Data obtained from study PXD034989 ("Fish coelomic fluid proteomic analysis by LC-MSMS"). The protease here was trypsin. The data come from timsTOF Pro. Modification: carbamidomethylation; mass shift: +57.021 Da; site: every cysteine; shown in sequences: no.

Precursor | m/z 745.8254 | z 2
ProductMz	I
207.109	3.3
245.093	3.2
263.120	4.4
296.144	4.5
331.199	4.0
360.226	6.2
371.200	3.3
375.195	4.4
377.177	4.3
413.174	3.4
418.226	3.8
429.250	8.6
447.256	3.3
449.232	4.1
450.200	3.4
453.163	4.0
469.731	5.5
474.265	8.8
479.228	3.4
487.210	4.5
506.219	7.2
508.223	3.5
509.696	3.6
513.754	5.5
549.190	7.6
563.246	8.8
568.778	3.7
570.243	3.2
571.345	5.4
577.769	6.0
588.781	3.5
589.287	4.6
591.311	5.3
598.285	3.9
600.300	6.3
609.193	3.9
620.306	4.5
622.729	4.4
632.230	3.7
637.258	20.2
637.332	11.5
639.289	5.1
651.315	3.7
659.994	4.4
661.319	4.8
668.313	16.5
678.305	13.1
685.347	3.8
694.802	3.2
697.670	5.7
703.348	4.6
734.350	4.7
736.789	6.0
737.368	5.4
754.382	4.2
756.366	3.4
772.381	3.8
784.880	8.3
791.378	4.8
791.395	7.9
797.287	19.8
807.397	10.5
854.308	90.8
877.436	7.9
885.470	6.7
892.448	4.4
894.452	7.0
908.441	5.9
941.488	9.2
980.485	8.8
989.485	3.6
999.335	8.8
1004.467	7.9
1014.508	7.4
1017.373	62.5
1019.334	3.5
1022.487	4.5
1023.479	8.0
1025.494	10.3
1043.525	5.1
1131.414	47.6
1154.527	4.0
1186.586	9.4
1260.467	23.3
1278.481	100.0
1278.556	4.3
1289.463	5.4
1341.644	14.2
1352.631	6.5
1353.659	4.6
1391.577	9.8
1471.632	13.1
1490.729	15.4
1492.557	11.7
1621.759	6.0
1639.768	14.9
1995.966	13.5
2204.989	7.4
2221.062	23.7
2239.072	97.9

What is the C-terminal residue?
R, that is, arginine.

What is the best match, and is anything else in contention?
VIFNYGCMEDSR (firm)

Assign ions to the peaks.
360.226 is b3 | 377.177 is y3 | 474.265 is b4 | 506.219 is y4 | 620.306 is b5-17 | 637.258 is y5 | 637.332 is b5 | 797.287 is y6 | 854.308 is y7 | 1017.373 is y8 | 1131.414 is y9 | 1260.467 is y10-18 | 1278.481 is y10 | 1391.577 is y11

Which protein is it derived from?
Zona pellucida sperm-binding protein 3 (zp3d.1, A0A6P6LGW4, Carassius auratus), residues 308 to 319; the same sequence is also encoded elsewhere (other genes: 4).